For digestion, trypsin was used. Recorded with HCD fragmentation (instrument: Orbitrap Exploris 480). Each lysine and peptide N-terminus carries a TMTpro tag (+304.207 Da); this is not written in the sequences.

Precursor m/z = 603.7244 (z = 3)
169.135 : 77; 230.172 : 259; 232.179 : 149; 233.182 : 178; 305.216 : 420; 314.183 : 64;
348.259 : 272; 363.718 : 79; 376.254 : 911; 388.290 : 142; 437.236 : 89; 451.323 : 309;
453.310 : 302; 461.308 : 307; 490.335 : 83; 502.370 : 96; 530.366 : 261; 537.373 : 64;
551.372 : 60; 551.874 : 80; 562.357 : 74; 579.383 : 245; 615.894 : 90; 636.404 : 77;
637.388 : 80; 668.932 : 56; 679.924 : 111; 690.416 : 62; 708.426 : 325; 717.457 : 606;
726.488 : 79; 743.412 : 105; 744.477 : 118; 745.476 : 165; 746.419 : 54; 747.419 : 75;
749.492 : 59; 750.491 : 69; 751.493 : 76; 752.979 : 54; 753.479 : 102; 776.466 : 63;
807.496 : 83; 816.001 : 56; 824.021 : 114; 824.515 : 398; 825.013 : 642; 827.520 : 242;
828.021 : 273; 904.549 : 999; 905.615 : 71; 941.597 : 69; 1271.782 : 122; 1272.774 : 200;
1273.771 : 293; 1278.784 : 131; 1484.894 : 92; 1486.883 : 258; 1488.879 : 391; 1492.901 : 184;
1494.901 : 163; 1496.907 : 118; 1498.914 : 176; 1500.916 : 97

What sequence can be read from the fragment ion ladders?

Converting the precursor at m/z 603.7244 (3+) to neutral mass gives 1808.151 Da.

Stepping through the y ions from the C-terminus, beginning from water plus a proton (19.018):
y1 451.323: +432.305 = K(+304.21)
y2 579.383: +128.060 = Q
y3 708.426: +129.043 = E
y4 807.496: +99.070 = V
y5 904.549: +97.053 = P
Subtract the last y ion from the whole peptide (MH+): 904.61 = an open gap

b ladder, read from the N-terminal end, beginning with a proton (1.007):
b1 376.254: +375.247 = A with the terminal +304.21
b3 905.615: +529.361 = perhaps K(+304.21) + P (order unknown)

The steps fix A(529.361 Da)PVEQK, where a mass stands for residues that they leave open.

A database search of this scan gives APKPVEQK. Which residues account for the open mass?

529.361 = PK(+304.21) (calculated 529.355)
Whole peptide: calculated 1808.134 Da, measured 1808.151.

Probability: 0.99
Matched peaks: whole tag = 305.22; a1 = 348.26; b1 = 376.25; y1 = 451.32; b3++ = 453.31; b5++ = 551.37; b5++ isotope = 551.87; y2-NH3 = 562.36; y2 = 579.38; b6++ = 615.89; y6++ = 668.93; b7++ = 679.92; y3-H2O = 690.42; y3 = 708.43; y7++ = 717.46; internal PKPV = 726.49; y4 = 807.50; y5 = 904.55; b3 = 905.62